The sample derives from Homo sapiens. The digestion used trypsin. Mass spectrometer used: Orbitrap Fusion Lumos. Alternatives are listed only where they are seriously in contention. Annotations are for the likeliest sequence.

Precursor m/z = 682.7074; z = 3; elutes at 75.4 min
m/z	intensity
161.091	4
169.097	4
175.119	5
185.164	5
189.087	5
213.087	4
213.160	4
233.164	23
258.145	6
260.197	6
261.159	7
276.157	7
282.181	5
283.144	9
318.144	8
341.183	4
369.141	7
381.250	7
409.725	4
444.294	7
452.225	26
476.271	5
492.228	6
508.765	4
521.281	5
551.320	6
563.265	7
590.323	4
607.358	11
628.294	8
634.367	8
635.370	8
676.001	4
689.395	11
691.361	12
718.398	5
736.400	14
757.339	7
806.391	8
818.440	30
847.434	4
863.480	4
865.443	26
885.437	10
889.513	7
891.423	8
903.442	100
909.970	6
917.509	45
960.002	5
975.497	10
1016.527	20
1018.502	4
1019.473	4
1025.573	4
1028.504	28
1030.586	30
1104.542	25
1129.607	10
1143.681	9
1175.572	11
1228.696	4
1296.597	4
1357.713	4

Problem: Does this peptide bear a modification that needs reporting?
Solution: No, none to report.

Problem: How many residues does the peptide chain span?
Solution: 18 residues in total.

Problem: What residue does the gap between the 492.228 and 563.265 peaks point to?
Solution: Taking the difference yields 71.037, in agreement with alanine (A), residue mass 71.037.

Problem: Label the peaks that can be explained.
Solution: {"276.157": "y2", "492.228": "y4", "563.265": "y5", "691.361": "y6", "806.391": "y7", "903.442": "y8", "452.225": "y8^2", "1016.527": "y9", "508.765": "y9^2", "1129.607": "y10", "1228.696": "y11", "1357.713": "y12", "909.970": "y16^2", "590.323": "b5", "689.395": "b6", "818.440": "b7", "409.725": "b7^2", "917.509": "b8", "1030.586": "b9", "1143.681": "b10", "258.145": "y2-H2O", "885.437": "y8-H2O", "889.513": "a8", "185.164": "int. VL-CO", "213.087": "int. PD", "213.160": "int. VL", "341.183": "int. PDK", "628.294": "int. PDKASE"}

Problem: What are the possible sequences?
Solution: {"KVNFTVEVLLPDKASEEK": "99%"}
Probable co-eluting peptide: TSFYEEYGVIR (2+), giving y1 175.119, b2 189.087, y4 444.294, y5 607.358, y6 736.400, y7 865.443, y8 1028.504, y9 1175.572